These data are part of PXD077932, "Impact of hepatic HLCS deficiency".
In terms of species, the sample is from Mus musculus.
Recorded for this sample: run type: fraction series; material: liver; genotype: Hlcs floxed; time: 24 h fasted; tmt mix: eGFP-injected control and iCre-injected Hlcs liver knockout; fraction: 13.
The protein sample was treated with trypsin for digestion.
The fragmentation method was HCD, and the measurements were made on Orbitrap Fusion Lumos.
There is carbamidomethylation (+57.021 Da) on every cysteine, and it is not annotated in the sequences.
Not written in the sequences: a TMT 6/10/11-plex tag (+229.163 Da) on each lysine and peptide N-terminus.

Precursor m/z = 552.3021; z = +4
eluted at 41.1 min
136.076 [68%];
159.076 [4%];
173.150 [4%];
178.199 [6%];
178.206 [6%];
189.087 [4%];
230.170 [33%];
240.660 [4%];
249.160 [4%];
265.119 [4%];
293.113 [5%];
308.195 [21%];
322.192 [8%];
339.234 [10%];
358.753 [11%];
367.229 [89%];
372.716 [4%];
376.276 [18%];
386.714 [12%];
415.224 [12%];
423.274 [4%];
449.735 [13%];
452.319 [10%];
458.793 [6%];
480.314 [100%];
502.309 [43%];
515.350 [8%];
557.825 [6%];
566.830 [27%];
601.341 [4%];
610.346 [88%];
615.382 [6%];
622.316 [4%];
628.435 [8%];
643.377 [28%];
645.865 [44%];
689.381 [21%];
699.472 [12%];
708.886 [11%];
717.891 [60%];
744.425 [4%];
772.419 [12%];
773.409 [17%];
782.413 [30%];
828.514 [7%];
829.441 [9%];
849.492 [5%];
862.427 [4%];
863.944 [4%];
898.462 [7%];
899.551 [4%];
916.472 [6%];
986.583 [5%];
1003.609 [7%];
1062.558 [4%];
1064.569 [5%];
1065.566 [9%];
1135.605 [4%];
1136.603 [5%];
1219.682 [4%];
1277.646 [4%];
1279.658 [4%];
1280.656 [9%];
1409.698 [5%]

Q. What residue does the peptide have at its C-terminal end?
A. Lysine, written K.

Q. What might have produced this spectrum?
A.
- HLYEGSASESAEALRK: near certain, 99%

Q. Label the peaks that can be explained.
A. 480.314: b2, 367.229: b1, 610.346: y9++, 136.076: Y immonium, 717.891: y12++, 645.865: y10++, 502.309: y7++, 230.170: cleaved tag, 782.413: y13++, 643.377: b3, 566.830: y8++, 689.381: y11++, 376.276: y1, 773.409: y13-H2O++, 449.735: b6-H2O++, 386.714: b4++, 699.472: y4-NH3, 415.224: b5++, 772.419: b4, 358.753: y4++, 708.886: y12-H2O++, 452.319: a2, 339.234: a1, 829.441: b5, 515.350: y2-NH3, 322.192: b3++, 628.435: y3-NH3, 1003.609: y7, 898.462: b6-H2O, 828.514: y5-NH3, 458.793: y6++, 916.472: b6, 557.825: y8-H2O++, 615.382: a3, 986.583: y7-NH3, 293.113: internal YE, 601.341: y9-H2O++, 863.944: y14++, 1219.682: y9, 159.076: internal SA, 744.425: a4, 423.274: y5++, 899.551: y6-NH3, 265.119: internal YE-CO, 240.660: b2++